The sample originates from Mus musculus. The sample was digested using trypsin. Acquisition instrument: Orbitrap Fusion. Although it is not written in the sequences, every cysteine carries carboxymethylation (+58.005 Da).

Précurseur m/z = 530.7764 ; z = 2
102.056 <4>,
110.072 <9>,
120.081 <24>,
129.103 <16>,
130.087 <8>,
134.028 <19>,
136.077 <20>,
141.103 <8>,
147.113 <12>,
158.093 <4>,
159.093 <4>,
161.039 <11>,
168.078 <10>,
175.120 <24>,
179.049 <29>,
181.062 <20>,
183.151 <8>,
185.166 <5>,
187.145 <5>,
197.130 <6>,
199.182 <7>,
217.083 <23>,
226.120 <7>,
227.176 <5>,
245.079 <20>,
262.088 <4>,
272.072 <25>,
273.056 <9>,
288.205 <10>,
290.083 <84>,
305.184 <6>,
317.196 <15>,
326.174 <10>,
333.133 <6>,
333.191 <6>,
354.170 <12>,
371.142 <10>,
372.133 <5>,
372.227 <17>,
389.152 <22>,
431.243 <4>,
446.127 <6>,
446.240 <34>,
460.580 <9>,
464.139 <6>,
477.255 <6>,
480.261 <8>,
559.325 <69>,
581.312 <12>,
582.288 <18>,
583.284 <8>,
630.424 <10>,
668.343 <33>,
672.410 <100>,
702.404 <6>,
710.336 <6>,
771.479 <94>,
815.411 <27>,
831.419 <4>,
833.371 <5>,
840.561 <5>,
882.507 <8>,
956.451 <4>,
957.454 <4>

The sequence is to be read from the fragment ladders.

In neutral form, the 2+ precursor at m/z 530.7764 has a mass of 1059.538 Da.

y series, C-terminal residue first, counted from water plus a proton (19.018):
y1 175.120: +156.102 = R
y3 317.196: +142.076 = possibly A + A
y4 446.240: +129.044 = E
y5 559.325: +113.085 = L/I
y6 672.410: +113.085 = L/I
y7 771.479: +99.069 = V
Between the last y ion and the whole peptide (MH+): 289.07 = a gap (could be C(+58.01) + Q, in either order)

We read the b series from the N-terminus, starting from a proton (1.007):
b2 290.083: +289.076 = a gap (could be C(+58.01) + Q, in either order)
b3 389.152: +99.069 = V
b ion 815.411: +426.259 = an unread stretch
The gap from the last b ion to the whole peptide (MH+, less water) is 227.12, which corresponds to a gap (could be A + R, or L/I + N, or Q + V, in either order)

From b 815.411, y 317.196 and the neutral mass: 71.05 = A
From b 815.411, y 175.120 and the neutral mass: 71.02 = A

Combined: {289.076}VLLEAAR. These steps give only the mass of each gap. Leu and Ile weigh the same, so both are written L.

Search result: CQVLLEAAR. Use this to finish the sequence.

C(cm)Q accounts for the 289.076 gap (calc. 289.073).
Calculated mass 1059.538 Da; observed 1059.538 Da.

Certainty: confident, 99%
Marked peaks: 672.410 (y6), 771.479 (y7), 290.083 (b2), 559.325 (y5), 446.240 (y4), 815.411 (b7), 272.072 (b2-H2O), 175.120 (y1), 389.152 (b3), 134.028 (a1), 317.196 (y3), 371.142 (b3-H2O), 273.056 (b2-NH3), 882.507 (y8-NH3), 199.182 (int LL-CO), 227.176 (int LL), 158.093 (y1-NH3), 102.056 (imm. E), 262.088 (a2)